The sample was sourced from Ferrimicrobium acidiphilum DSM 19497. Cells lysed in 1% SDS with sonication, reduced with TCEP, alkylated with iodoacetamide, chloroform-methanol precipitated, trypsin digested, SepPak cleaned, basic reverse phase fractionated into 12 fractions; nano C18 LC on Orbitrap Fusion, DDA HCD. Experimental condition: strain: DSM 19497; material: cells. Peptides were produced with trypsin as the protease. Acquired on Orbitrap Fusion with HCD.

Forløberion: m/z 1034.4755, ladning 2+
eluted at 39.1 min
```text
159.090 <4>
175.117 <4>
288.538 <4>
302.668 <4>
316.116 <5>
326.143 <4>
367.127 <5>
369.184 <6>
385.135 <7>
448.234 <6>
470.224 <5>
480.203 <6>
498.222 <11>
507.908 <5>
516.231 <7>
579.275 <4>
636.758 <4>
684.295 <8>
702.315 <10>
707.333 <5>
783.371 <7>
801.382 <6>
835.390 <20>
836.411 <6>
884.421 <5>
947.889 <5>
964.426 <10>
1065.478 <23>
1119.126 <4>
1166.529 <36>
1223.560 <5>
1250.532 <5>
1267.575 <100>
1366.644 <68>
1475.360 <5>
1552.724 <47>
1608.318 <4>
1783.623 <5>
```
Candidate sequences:
* EGESLWVTTTEGAQMWSR	99%
Chemical formula: C89H134N24O31S
Precursor mass error: -0.1 ppm
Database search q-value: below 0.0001
Order not shown by the fragments: E1-E3, S4-L5, G12-A13, W16-S17
Peak labels: 159.090 = imm. W, 175.117 = y1, 316.116 = b3, 385.135 = b4-H2O, 448.234 = y3, 498.222 = b5-H2O, 516.231 = b5, 579.275 = y4, 684.295 = b6-H2O, 702.315 = b6, 707.333 = y5, 783.371 = b7-H2O, 801.382 = b7, 835.390 = y7, 884.421 = b8-H2O, 964.426 = y8, 1065.478 = y9, 1166.529 = y10, 1250.532 = y11-NH3, 1267.575 = y11, 1366.644 = y12, 1552.724 = y13